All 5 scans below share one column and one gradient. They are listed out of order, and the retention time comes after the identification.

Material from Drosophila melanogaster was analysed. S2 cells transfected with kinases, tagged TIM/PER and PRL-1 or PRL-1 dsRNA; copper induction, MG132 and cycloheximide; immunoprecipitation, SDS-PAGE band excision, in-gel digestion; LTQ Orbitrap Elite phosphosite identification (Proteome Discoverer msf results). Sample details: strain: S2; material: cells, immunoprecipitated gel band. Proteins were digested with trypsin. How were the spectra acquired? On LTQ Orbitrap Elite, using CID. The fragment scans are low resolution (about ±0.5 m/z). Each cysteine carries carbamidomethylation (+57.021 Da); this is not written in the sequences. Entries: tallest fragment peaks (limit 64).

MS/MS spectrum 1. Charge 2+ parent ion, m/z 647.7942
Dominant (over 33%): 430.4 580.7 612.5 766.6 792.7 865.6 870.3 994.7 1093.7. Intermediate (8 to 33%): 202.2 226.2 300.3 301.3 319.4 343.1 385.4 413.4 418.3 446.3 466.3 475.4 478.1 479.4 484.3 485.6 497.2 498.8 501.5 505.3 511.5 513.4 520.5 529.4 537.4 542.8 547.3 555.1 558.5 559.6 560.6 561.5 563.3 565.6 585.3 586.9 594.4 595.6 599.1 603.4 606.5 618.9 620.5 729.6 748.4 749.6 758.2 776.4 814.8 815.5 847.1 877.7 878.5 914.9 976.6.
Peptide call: SNVEVNDAFDGK (confident)
Peak assignments:
y7	766.6
y8	865.6
y9	994.7
b4	430.4
y10	1093.7
y5	537.4
b2	202.2
b3	301.3
y3	319.4
a5	501.5
b4-NH3	413.4
b5	529.4
b5-H2O	511.5
b9	976.6
y4	466.3
Eluted at 39.2 min

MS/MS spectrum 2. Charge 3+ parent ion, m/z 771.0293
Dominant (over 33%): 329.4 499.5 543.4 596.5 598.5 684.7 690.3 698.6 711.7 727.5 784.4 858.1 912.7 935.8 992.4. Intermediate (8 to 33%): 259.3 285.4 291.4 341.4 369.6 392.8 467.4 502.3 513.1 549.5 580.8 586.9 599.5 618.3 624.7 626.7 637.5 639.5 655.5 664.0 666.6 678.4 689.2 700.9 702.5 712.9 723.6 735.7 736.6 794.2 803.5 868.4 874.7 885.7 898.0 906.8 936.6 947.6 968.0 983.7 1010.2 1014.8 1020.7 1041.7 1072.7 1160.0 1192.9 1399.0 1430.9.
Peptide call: GLIGEQGEQGEQGDEGEVGIPGR (confident)
Peak assignments:
b20^2	992.4
y5	499.5
b19^2	935.8
y6 or b6	598.5
y3	329.4
y11^2	543.4
y8 or b8	784.4
y7	727.5
b9	912.7
b7	655.5
b4	341.4
y8^2 or b8^2	392.8
y20^2	1014.8
b7-H2O	637.5
b18-H2O^2	898.0
Eluted at 47.8 min

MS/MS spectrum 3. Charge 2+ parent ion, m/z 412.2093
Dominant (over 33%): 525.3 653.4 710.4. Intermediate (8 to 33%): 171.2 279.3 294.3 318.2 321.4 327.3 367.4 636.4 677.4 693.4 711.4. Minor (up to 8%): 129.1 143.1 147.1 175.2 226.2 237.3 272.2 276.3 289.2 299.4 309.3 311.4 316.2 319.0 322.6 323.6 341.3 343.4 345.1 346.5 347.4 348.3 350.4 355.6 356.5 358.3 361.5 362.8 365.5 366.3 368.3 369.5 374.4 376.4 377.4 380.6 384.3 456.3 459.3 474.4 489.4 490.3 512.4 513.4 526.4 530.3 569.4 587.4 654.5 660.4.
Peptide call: LGQCAFK (confident)
Peak assignments:
y6	710.4
y5	653.4
y4	525.3
y2	294.3
y5^2	327.3
b2	171.2
y5-NH3	636.4
y6-NH3	693.4
y6 iso1	711.4
b6	677.4
b5	530.3
b3	299.4
a2	143.1
y5 iso1	654.5
b6-NH3	660.4
b4	459.3
y4 iso1	526.4
y1-H2O	129.1
b5-NH3	513.4
b5-H2O	512.4
Eluted at 29.5 min

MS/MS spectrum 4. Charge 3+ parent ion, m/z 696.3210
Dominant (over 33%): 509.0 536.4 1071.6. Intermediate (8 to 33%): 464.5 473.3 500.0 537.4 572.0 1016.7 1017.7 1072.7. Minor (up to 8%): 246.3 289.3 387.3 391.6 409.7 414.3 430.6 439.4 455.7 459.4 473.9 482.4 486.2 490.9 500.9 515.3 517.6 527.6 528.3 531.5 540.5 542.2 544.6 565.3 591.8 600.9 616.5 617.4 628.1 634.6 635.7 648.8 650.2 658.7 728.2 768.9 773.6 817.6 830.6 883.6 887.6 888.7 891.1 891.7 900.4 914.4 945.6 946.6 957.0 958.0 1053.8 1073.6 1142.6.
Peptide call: RWDGTSNQAPSGGDQQLNR (confident)
Peak assignments:
y10^2	536.4
y10	1071.6
b9^2	509.0
b9	1016.7
y10 iso1	1072.7
b8^2	473.3
b9 iso1	1017.7
b9-H2O^2	500.0
y11^2	572.0
b8-H2O^2	464.5
y8	887.6
b8	945.6
b7	817.6
b5	616.5
y7	830.6
b8 iso1	946.6
y2	289.3
y6	773.6
Eluted at 32.6 min

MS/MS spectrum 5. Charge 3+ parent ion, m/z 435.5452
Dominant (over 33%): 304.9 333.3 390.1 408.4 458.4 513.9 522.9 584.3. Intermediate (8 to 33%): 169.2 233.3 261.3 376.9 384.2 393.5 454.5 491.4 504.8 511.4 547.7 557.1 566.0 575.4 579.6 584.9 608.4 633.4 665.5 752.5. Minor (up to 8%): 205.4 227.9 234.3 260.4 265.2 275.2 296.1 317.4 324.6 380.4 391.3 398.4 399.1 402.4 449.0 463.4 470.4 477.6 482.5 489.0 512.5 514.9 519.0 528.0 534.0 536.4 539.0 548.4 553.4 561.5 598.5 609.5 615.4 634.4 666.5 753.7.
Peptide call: M(+15.99)LEYSGPGHGIK (confident)
Peak assignments:
y10^2	522.9
y7^2	333.3
b3	390.1
y9^2	458.4
y6^2	304.9
a2	233.3
y11^2	579.6
y8^2	376.9
y5	511.4
y6	608.4
y7	665.5
y8	752.5
y4	454.5
b2	261.3
b4	553.4
y3	317.4
y5 iso1	512.5
y6 iso1	609.5
y8 iso1	753.7
y7 iso1	666.5
b3 iso1	391.3
y2	260.4
Eluted at 35.7 min